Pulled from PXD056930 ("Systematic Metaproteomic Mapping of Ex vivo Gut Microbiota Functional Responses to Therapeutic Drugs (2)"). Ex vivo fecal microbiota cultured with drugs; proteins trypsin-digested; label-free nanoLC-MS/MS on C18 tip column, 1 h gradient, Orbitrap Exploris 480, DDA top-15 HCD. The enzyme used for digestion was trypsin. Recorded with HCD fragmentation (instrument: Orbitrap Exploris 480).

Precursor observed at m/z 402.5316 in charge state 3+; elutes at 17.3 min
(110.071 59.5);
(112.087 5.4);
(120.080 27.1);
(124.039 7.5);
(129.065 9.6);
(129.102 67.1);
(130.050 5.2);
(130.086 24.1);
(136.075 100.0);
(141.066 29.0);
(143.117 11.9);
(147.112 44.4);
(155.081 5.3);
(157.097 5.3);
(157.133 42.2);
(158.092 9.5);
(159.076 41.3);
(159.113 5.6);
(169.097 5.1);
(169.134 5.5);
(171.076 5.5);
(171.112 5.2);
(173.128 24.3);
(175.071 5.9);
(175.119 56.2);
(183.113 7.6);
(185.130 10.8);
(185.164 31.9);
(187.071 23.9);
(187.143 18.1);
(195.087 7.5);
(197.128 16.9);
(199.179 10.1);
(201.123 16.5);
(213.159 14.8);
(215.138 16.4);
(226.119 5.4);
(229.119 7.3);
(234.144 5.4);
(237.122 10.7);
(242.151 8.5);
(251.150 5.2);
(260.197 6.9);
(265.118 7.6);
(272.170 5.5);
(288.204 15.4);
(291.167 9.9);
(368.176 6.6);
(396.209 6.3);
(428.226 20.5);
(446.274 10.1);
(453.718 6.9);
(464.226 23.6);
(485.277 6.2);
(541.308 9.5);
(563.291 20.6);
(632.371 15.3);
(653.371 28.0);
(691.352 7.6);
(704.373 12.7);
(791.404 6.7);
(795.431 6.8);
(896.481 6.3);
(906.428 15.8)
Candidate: VAEDDMKELR
Probability correct: 0.90
Calculated mass: 1204.5758 Da
Cleavages seen: 5 of 9
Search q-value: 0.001
Observed mass: 1204.573 Da
Fragment matches:
- y1, 175.12
- y7, 906.43
- y2, 288.20
- a2, 143.12
- y1-NH3, 158.09
- y7²⁺, 453.72
- y6, 791.40
- y6²⁺, 396.21
- imm R-NH3, 112.09
- b2, 171.11